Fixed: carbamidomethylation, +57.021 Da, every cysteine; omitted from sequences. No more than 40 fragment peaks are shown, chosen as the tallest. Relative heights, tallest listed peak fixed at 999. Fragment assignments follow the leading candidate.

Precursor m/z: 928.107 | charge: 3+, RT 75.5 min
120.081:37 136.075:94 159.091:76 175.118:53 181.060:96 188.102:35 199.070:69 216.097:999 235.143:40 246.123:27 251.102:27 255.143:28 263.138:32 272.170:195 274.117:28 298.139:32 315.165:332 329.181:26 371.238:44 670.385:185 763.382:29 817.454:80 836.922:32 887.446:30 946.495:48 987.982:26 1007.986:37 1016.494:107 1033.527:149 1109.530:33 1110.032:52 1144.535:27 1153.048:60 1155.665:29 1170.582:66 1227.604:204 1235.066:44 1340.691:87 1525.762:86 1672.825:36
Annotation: 120.081 imm F | 136.075 imm Y | 159.091 imm W | 175.118 y1 | 188.102 a2 | 199.070 b2-NH3 | 216.097 b2 | 235.143 internal VY-CO | 246.123 internal SW-CO | 251.102 internal YS | 255.143 y2-NH3 | 263.138 internal VY | 272.170 y2 | 274.117 internal SW | 298.139 b3-NH3 | 315.165 b3 | 371.238 y3 | 670.385 y6 | 763.382 y14^2 | 817.454 y7 | 836.922 y15^2 | 887.446 y16^2 | 946.495 y8 | 987.982 y18^2 | 1007.986 y19-NH3^2 | 1016.494 y19^2 | 1033.527 y9 | 1109.530 y20^2 | 1110.032 y20^2 isotope | 1144.535 y21-NH3^2 | 1153.048 y21^2 | 1170.582 y10 | 1227.604 y11 | 1340.691 y12 | 1525.762 y14 | 1672.825 y15
Top hit: SQVYSWGSNTFGQLGHSEFPTTVPR
Confidence: 99%
Mods: none
Bond coverage: 19 of 24
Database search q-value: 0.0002
Source protein: Alsin (Als2, Q920R0)
Taxon: Mus musculus
Neutral mass: 2781.299 Da
Order not fixed by the main ion series: S1-Q2, S8-N9, G12-Q13, P20-T22

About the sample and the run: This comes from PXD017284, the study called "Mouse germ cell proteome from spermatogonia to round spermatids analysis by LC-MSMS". Source organism: Mus musculus. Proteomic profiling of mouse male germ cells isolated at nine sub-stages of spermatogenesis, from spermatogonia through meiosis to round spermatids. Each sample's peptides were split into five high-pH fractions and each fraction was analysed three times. Sample conditions: material: male germ cells; fraction: fraction 4. Proteins were cut into peptides with trypsin. Instrument and fragmentation method: Q Exactive HF, HCD.